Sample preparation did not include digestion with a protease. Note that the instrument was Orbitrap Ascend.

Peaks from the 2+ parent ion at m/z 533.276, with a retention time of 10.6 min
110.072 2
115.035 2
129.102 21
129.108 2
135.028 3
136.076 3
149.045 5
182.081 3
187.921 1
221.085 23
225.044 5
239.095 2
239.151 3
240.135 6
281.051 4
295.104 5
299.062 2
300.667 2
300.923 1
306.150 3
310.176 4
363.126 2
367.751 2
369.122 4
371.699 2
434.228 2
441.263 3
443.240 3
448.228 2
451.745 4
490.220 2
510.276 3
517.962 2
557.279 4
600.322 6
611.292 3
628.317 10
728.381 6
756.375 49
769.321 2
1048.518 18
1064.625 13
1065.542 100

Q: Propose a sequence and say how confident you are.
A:
- GQRTNAQKY - 99%

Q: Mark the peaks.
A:
182.081  y1
310.176  y2
443.240  b4
557.279  b5
628.317  b6
756.375  b7
611.292  b6-NH3
306.150  b6-NH3++
434.228  b8-NH3++
600.322  a6
728.381  a7
1065.542  precursor
136.076  imm. Y

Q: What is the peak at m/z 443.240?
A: The peak at m/z 443.240 comes from b4, that is, the first 4 residues (GQRT), charge 1+.

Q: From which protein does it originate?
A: JNK1/MAPK8-associated membrane protein (JKAMP, Q9P055), residues 37 to 45.

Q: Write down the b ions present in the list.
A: b4, b5, b6 and b7.